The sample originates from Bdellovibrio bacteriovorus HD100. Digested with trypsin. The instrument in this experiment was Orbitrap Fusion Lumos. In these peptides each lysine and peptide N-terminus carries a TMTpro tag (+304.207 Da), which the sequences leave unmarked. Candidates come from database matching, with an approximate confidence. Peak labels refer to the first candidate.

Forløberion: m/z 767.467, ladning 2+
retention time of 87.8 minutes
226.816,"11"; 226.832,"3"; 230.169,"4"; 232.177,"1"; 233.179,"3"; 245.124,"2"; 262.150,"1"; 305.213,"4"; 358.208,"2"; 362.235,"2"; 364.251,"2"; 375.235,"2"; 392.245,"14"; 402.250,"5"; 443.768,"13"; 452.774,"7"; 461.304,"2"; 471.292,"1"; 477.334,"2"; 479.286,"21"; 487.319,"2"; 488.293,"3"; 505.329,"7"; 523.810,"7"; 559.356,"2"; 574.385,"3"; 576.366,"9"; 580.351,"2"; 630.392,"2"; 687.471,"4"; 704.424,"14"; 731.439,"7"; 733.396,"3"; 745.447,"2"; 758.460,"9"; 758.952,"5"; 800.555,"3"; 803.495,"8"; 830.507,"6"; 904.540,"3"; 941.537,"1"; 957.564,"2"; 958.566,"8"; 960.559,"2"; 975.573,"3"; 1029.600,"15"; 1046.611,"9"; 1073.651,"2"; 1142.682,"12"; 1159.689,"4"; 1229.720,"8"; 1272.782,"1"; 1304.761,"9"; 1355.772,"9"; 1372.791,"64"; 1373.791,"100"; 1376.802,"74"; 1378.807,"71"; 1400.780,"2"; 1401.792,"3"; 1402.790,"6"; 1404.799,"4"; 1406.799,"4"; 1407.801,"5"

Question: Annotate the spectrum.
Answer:
245.12  y2-NH3
262.15  y2
305.21  whole tag
358.21  y3-NH3
364.25  a1
375.24  y3
392.25  b1
471.29  y4-NH3
477.33  a2
487.32  b2-H2O
505.33  b2
559.36  y5
576.37  b3
630.39  y6
704.42  b4
731.44  y7
758.46  prec-H2O 2+
758.95  prec-NH3 2+
803.50  b5
830.51  y8
904.54  b6
941.54  y9-NH3
957.56  b7-H2O
958.57  y9
975.57  b7
1029.60  y10
1046.61  b8
1142.68  y11
1159.69  b9
1272.78  b10

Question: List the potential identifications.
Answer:
1. SLAQVTAALLSR [99%]

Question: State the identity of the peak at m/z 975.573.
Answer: m/z 975.573, ion b7, the first 7 residues (SLAQVTA), charge 1+.

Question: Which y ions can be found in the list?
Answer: y2, y3, y5, y6, y7, y8, y9, y10 and y11.

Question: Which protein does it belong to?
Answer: Phosphate-specific transport system accessory protein PhoU (phoU, Q6MP49), residues 29 to 40.

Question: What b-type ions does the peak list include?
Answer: b1, b2, b3, b4, b5, b6, b7, b8, b9 and b10.